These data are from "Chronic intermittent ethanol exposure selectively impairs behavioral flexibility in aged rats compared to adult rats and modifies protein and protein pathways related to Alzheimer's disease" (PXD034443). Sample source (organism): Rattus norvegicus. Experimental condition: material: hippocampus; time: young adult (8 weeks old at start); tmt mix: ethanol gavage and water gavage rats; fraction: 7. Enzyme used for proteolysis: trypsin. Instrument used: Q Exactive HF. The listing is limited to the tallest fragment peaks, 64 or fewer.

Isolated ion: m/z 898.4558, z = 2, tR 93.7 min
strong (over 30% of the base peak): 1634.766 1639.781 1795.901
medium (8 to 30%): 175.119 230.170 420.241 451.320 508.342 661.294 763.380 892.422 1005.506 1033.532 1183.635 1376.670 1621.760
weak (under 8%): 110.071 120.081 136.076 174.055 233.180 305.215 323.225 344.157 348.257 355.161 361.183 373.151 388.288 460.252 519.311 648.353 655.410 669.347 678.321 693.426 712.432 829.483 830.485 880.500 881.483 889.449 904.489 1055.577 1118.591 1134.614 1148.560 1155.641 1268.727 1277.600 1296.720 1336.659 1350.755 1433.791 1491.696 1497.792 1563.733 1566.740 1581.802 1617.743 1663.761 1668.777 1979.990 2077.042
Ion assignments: 175.12 [y1 +R] | 361.18 [y3 +GE] | 460.25 [y4 +V] | 678.32 [y5 +W(+31.99)] | 904.49 [y7 +IL] | 1033.53 [y8 +E] | 1148.56 [y9 +D] | 1277.60 [y10 +E] | 1376.67 [y11 +V] | 420.24 [b1 +(+304.21)-D] | 519.31 [b2 +V] | 648.35 [b3 +E] | 763.38 [b4 +D] | 892.42 [b5 +E] | 1005.51 [b6 +I] | 1118.59 [b7 +L] | 1336.66 [b8 +W(+31.99)] | 344.16 [y3-NH3] | 661.29 [y5-NH3] | 889.45 [parent-H2O 2+] | 1795.90 [parent] | 305.22 [whole tag]
Top candidate: (+304.21)-DVEDEILW(+31.99)VGER
P(correct): 90%
Chemical formula: C72[13C]7H123N17[15N]2O28 | Theoretical neutral mass: 1794.8960 Da | Mass error: +0.6 ppm | Explained intensity: 48% | Source protein: Spectrin beta chain (Sptbn1, A6JQC5) | Measured neutral mass: 1794.897 Da